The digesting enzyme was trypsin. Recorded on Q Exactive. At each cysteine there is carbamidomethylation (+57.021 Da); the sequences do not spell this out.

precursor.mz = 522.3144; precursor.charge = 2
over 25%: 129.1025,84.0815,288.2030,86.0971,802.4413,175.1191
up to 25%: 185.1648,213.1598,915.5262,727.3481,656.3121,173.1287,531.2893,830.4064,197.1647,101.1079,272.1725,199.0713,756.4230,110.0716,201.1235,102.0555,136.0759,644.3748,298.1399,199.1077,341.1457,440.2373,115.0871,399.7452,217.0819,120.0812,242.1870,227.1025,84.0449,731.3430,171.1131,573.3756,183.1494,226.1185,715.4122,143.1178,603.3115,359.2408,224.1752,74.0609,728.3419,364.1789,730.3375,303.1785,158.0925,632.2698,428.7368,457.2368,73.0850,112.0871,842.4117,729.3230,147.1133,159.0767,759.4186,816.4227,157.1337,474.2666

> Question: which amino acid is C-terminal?
R, arginine.

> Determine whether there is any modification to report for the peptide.
No.

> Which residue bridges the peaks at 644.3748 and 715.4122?
They sit 71.0374 apart, and that matches alanine (A) (residue mass 71.0371).

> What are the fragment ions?
y1 at 175.1191, y2 at 288.2030, y4 at 474.2666, y5 at 531.2893, y6 at 644.3748, y7 at 715.4122, y8 at 802.4413, y9 at 915.5262, b2 at 242.1870, b8 at 756.4230, y1-17 at 158.0925, y4-17 at 457.2368, b2-18 at 224.1752, a1 at 101.1079, immonium K-17 at 84.0815, immonium L/I at 86.0971, immonium R-17 at 112.0871

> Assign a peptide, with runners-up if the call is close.
KLSALGADIR, probability 99%

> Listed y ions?
y1, y2, y4, y5, y6, y7, y8 and y9.

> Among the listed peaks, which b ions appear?
b2 and b8.

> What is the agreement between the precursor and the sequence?
By calculation the m/z is 522.3140, which means an error of +0.7 ppm.